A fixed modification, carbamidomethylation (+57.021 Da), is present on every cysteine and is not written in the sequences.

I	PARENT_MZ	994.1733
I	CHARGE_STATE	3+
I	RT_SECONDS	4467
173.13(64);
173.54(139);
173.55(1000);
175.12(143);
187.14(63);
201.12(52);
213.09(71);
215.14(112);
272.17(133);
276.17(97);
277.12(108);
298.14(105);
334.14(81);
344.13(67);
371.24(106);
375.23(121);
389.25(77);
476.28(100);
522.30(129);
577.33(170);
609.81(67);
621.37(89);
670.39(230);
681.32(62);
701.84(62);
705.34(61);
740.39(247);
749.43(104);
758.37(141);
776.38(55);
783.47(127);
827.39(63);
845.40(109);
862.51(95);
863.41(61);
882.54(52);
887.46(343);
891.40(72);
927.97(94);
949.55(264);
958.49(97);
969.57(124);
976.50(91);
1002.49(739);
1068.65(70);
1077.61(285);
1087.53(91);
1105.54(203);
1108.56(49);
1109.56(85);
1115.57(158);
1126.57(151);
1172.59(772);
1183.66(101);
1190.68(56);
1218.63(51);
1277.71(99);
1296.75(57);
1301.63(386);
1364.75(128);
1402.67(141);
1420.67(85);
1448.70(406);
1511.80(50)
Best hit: LENNNLESLVPDMFSSLQSLQVFSLR, 0.99
Theoretical neutral mass: 2979.5012 Da; Precursor mass error: -1.0 ppm; Intensity explained: 22%; Cleavages seen: 13 of 25; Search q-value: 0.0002; Protein: Toll-like receptor 13 (Tlr13, Q6R5N8); Protein's organism: Mus musculus; Order not shown by the fragments: L1-E7, S8-V10, P11-F14, S24-L25
Annotated peaks: 175.12 (y1 +R) | 375.23 (y3 +SL) | 522.30 (y4 +F) | 621.37 (y5 +V) | 749.43 (y6 +Q) | 862.51 (y7 +L) | 949.55 (y8 +S) | 1077.61 (y9 +Q) | 1190.68 (y10 +L) | 1277.71 (y11 +S) | 1364.75 (y12 +S) | 927.97 (y16++) | 827.39 (b7) | 1126.57 (b10 +SLV) | 681.32 (b6-NH3) | 1108.56 (b10-H2O) | 215.14 (a2) | 344.13 (internal PDM)

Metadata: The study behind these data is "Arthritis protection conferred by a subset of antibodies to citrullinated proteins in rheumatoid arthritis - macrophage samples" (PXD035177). The material is from Mus musculus. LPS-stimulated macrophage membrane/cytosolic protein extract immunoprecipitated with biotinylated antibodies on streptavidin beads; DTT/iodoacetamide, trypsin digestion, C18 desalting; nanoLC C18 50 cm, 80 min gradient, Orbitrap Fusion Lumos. The sample: material: macrophage protein extract; treatment: LPS stimulation overnight; dose: 500 ng/ml LPS; extract: immunoprecipitation with biotinylated monoclonal antibody. Proteolysis: trypsin. Fragmentation: HCD; instrument: Orbitrap Fusion Lumos.